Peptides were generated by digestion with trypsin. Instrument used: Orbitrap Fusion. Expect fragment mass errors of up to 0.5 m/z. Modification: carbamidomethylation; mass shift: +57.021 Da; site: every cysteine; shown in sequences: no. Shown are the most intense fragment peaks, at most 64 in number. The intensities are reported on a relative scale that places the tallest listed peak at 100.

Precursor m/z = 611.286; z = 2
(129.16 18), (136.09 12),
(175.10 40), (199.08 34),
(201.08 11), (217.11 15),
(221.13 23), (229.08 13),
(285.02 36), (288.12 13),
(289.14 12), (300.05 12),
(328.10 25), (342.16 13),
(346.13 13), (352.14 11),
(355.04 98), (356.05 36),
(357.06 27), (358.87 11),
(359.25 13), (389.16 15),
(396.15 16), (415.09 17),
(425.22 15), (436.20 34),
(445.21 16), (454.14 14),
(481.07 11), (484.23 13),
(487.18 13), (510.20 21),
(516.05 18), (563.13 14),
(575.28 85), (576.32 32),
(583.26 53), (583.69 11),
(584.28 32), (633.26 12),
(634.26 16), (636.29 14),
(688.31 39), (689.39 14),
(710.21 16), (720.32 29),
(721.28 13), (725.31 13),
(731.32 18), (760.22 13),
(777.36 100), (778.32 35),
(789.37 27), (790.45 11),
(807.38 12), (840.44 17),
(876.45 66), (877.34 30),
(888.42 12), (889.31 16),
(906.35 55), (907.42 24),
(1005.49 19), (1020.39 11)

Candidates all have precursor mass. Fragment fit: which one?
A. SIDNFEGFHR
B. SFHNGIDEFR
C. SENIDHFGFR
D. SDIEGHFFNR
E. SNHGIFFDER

Pick D, SDIEGHFFNR. Match counts for b and y ions: 5 for A, 2 for B, 4 for C, 11 for D and 4 for E.

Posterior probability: 99%
Interpreted peaks:
ion	m/z
y6	777.36
y7	906.35
y4	583.26
y1	175.10
y6 iso1	778.32
y3	436.20
y5	720.32
y7 iso1	907.42
y8^2+	510.20
b4	445.21
y6^2+	389.16
b5-H2O	484.23
y5 iso1	721.28
a3	288.12
y7-H2O	888.42
y2	289.14